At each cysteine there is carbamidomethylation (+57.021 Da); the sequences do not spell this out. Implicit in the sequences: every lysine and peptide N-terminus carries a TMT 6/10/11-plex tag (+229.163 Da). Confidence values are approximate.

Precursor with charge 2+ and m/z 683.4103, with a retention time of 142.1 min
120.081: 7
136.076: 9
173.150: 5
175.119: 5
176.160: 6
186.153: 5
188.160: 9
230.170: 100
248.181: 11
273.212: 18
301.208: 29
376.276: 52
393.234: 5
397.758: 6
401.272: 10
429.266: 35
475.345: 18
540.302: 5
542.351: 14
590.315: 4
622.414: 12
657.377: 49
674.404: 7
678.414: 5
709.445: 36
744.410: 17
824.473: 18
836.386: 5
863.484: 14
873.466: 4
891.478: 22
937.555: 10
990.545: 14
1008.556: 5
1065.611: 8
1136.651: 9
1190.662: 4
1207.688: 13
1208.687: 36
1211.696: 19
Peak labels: 120.081 [immonium F]; 230.170 [intact tag]; 273.212 [a1]; 301.208 [b1]; 376.276 [y1]; 401.272 [a2]; 429.266 [b2]; 475.345 [y2]; 542.351 [b3]; 622.414 [y3]; 657.377 [b4]; 674.404 [precursor-H2O²⁺]; 709.445 [y4]; 744.410 [b5]; 824.473 [y5]; 863.484 [a6]; 873.466 [b6-H2O]; 891.478 [b6]; 937.555 [y6]; 990.545 [b7]; 1065.611 [y7]
Putative IDs: {"AQLDSFVK": "99%"}
Elemental formula: C57[13C]8H106N12[15N]2O17
Mass error: -0.7 ppm
Cleavages seen: 7 of 7

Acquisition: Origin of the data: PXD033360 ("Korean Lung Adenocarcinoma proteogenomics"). Source organism: Homo sapiens. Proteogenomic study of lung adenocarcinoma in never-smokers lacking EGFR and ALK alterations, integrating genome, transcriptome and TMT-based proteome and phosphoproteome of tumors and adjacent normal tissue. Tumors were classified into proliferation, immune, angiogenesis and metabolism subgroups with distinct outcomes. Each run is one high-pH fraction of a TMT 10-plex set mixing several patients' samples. The sample: material: lung tissue; clinical group: never-smoker lung adenocarcinoma without EGFR or ALK alteration; extract: tryptic peptides, high-pH reversed-phase fraction, global proteome; fraction: 7. Digestion protease: trypsin. For these measurements the instrument was Q Exactive and fragmentation was done by HCD.